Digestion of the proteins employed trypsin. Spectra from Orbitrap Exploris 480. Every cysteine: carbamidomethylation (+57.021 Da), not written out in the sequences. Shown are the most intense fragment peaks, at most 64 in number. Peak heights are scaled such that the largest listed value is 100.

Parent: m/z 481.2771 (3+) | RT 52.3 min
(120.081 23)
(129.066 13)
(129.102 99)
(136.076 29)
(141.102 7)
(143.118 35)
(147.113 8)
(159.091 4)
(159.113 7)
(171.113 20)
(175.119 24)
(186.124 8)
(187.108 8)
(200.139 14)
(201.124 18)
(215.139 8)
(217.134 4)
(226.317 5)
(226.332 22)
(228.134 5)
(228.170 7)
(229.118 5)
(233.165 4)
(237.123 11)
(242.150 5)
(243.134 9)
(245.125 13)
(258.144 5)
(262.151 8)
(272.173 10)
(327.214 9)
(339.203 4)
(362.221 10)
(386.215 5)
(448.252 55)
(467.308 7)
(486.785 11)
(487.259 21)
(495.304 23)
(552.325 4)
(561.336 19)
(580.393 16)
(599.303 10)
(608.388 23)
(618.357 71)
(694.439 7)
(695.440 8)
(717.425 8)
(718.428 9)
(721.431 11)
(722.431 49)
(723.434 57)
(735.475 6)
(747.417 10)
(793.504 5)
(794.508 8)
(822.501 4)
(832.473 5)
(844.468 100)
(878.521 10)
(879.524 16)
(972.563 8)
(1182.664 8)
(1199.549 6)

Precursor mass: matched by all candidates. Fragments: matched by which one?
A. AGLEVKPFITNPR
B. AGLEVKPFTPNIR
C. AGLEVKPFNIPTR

A fits best. Matched b and y fragment ions: 10 for A, 7 for B and 7 for C.

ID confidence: near certain, 99%
Explained peaks: y1+ = 175.119, y2+ = 272.173, y3+ = 386.215, y4+ = 487.259, y6+ = 747.417, y7+ = 844.468, y8+ = 972.563, y8++ = 486.785, b2+ = 129.066, b3+ = 242.150, y10-H2O+ = 1182.664, b7-H2O++ = 339.203, immonium F = 120.081